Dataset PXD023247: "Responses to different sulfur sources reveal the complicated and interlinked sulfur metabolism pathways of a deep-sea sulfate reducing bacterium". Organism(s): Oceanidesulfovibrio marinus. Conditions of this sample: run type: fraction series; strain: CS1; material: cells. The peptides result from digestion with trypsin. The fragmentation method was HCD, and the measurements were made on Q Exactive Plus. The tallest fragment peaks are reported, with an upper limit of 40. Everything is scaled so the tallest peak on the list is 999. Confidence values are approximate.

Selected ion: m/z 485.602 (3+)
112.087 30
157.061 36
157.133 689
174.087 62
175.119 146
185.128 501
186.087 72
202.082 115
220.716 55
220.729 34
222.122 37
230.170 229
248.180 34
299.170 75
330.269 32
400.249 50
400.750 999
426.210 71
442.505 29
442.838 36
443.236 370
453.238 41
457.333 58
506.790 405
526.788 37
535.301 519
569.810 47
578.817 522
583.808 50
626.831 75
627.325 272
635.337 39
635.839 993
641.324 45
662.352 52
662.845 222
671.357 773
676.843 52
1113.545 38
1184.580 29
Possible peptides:
- IANSGPDK[+229.1629]PGNR (99%)
Calculated mass: 1453.7840 Da; Matched intensity: 87%; Cleavages seen: 7 of 11; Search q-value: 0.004; Taxon: Oceanidesulfovibrio marinus; Residues whose order the peaks leave open: G5-D7, P9-N11
Assigned peaks:
y(1) +R: 175.119
y(4) +PGN: 443.236
y(4)²⁺: 222.122
y(5)²⁺ +K[+229.1629]: 400.750
y(8)²⁺ +GPD: 535.301
y(9)²⁺ +S: 578.817
y(10)²⁺ +N: 635.839
y(11)²⁺ +A: 671.357
b(2) +IA: 185.128
b(3) +N: 299.170
y(4)-NH3: 426.210
y(8)-NH3²⁺: 526.788
y(9)-H2O²⁺: 569.810
y(10)-H2O²⁺: 626.831
y(10)-NH3²⁺: 627.325
y(11)-H2O²⁺: 662.352
y(11)-NH3²⁺: 662.845
a(2): 157.133
int(NS-CO): 174.087
int(AN): 186.087
int(NS): 202.082
R-NH3 immonium: 112.087
intact tag: 230.170